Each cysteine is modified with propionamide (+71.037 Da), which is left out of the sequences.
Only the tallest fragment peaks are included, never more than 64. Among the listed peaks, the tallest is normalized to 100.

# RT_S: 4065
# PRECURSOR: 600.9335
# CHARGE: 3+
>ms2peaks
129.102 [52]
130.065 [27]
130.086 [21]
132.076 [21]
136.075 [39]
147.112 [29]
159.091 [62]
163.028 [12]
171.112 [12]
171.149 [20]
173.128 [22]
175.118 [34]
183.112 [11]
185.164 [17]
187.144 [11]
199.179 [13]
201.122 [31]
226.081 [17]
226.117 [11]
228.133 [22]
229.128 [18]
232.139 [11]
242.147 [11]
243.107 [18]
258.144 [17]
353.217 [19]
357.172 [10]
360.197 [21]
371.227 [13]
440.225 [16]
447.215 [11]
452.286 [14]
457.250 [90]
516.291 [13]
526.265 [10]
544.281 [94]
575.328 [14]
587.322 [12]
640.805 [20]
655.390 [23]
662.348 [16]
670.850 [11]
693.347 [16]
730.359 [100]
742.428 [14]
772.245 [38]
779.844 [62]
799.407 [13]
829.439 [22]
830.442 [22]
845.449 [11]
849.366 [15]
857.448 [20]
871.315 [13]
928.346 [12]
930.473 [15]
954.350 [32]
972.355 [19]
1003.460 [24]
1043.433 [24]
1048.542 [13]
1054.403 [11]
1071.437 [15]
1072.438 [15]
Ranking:
  NQYDNDVTVWSPQGR and a sodium ion in place of a proton (+21.982 Da), position not fixed by the fragments (highly likely)
Protein: Proteasome subunit alpha type-1 (PSMA1, P25786) | Organism: Homo sapiens
Ion assignments:
175.118	y1
232.139	y2
360.197	y3
457.250	y4
229.128	y4(2+)
544.281	y5
730.359	y6
930.473	y8
640.805	y11(2+)
779.844	y13(2+)
243.107	b2
772.245	b6
871.315	b7
972.355	b8
1071.437	b9
440.225	y4-NH3
526.265	y5-H2O
357.172	y6-NH3(2+)
226.081	b2-NH3
954.350	b8-H2O
1054.403	b9-NH3
1043.433	a9
173.128	internal-VT-CO
183.112	internal-VT-H2O
201.122	internal-VT
226.117	internal-PQ
136.075	Imm-Y
159.091	Imm-W
1072.438	b9+i

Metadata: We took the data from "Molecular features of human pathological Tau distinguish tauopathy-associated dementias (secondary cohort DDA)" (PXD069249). The sample was prepared from Homo sapiens. Recorded for this sample: material: brain tissue, Brodmann area 39; extract: sarkosyl-insoluble fraction; clinical group: corticobasal degeneration. The protease here was trypsin. Peptides were fragmented with HCD and the spectra were recorded on Q Exactive HF.